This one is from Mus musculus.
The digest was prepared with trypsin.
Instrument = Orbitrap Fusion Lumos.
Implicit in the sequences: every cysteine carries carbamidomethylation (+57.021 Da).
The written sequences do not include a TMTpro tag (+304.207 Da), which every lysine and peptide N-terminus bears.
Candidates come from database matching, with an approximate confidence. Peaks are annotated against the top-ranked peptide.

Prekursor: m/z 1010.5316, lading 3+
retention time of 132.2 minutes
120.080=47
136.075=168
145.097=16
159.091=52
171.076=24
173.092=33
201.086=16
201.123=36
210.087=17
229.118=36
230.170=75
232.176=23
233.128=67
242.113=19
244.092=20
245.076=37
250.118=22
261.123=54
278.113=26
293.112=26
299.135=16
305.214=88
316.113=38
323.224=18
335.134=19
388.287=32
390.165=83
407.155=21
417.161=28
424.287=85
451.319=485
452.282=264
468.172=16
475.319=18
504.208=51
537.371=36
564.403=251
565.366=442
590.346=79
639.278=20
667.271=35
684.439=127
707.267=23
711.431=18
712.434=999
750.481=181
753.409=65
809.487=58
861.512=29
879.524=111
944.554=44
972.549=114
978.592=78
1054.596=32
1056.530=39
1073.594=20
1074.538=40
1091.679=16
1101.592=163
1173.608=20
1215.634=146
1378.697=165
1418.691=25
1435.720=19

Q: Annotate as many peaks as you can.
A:
451.319 y1
564.403 y2
750.481 y3
879.524 y4
978.592 y5
1091.679 y6
452.282 b1
565.366 b2
712.434 b3
809.487 b4
972.549 b5
1101.592 b6
1215.634 b7
1378.697 b8
1435.720 b9
861.512 y4-H2O
1418.691 b9-NH3
424.287 a1
537.371 a2
684.439 a3
944.554 a5
1073.594 a6
145.097 internal TA-CO
173.092 internal TA
201.086 internal AE
201.123 internal DI-CO
229.118 internal DI
233.128 internal PY-CO
244.092 internal EN
245.076 internal ED
250.118 internal NY-CO
261.123 internal PY
278.113 internal NY
293.112 internal YE
316.113 internal AED
335.134 internal NYG
390.165 internal PYE
407.155 internal YEN
417.161 internal TAED
504.208 internal PYEN
667.271 internal PYENY
120.080 imm F
136.075 imm Y
159.091 imm W
305.214 tag ion

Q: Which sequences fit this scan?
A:
- FLFPYENYGSTAEDIVEWLK (prob. 99%)

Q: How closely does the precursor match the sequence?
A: Error +0.3 ppm vs. calculated m/z 1010.5313.

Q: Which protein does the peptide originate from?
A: Protein disulfide-isomerase A5 (Pdia5, Q921X9), residues 236 to 255.